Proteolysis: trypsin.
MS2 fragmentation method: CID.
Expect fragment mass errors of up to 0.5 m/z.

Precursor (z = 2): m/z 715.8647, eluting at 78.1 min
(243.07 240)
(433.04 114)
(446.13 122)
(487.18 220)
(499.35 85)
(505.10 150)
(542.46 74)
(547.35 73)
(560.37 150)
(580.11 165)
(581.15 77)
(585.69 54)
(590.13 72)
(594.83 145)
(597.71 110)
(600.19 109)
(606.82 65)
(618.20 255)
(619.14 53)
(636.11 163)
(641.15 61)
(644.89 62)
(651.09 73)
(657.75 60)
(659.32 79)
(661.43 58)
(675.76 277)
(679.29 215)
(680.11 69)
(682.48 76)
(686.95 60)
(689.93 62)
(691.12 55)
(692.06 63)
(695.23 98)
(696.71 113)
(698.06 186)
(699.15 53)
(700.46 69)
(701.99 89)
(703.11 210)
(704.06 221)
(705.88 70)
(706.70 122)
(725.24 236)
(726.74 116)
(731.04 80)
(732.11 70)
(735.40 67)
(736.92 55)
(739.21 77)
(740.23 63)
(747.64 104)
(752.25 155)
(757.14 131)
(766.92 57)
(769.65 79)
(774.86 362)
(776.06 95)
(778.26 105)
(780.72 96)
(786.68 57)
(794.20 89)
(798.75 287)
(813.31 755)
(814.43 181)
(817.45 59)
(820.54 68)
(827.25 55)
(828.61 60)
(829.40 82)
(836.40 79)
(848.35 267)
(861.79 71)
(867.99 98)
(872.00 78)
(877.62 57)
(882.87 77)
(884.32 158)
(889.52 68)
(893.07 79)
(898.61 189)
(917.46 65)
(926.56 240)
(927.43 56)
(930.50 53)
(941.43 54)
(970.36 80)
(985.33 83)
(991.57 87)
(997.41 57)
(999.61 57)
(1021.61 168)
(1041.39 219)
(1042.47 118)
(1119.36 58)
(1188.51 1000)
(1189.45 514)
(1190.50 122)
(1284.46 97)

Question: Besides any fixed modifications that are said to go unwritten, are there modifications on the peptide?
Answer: No modifications to list.

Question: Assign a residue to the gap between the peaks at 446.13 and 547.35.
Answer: Taking the difference yields 101.22, in agreement with threonine (T), residue mass 101.05.

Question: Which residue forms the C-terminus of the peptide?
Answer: K (lysine).

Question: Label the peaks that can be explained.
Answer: y4 (446.13) | y5 +T (547.35) | y7 +CY (813.31) | y8 +I (926.56) | y9 +D (1041.39) | y10 +F (1188.51) | y10++ (594.83) | y11++ +E (659.32) | b2 +IE (243.07) | b4 +FD (505.10) | b5 +I (618.20) | b7 +CY (884.32) | b8 +T (985.33) | b11 +SVL (1284.46) | b4-H2O (487.18) | b5-H2O (600.19) | p-H2O++ (706.70) | b5 isotope (619.14) | y7 isotope (814.43) | y8 isotope (927.43) | y9 isotope (1042.47) | y10 isotope (1189.45)

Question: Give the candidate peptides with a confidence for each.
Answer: IEFDICYTSVLK (99%)

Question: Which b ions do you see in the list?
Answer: b2, b4, b5, b7, b8 and b11.

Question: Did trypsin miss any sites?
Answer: No missed cleavages.

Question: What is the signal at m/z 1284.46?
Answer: The peak at m/z 1284.46 belongs to b11, i.e. the first 11 residues (IEFDICYTSVL), charge 1+.

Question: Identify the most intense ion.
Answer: The ion y10 gives the peak at m/z 1188.51; it corresponds to the last 10 residues (FDICYTSVLK), charge 1+.